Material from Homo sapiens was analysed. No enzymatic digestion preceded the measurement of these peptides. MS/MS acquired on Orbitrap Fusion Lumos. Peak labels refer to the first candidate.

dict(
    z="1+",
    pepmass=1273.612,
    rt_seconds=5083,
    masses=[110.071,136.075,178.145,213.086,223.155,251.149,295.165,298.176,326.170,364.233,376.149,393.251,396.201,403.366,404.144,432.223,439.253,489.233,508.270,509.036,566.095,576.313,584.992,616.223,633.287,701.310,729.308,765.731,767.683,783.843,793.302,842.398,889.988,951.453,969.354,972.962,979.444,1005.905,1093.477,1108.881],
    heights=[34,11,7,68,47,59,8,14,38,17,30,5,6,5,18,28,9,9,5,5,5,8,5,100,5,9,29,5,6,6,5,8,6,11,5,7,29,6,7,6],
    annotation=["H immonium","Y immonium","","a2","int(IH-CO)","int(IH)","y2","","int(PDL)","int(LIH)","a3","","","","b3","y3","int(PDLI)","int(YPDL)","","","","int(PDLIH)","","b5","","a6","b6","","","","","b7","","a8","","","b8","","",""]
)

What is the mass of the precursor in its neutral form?
The neutral mass is 1272.605 Da, from (m/z − 1.00728) × 1.

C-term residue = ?
Tyrosine, symbol Y.

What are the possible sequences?
[Gln->pyro-Glu]-QEYPDLIHIY
Match probability: 99%

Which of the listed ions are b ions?
b3, b5, b6, b7 and b8.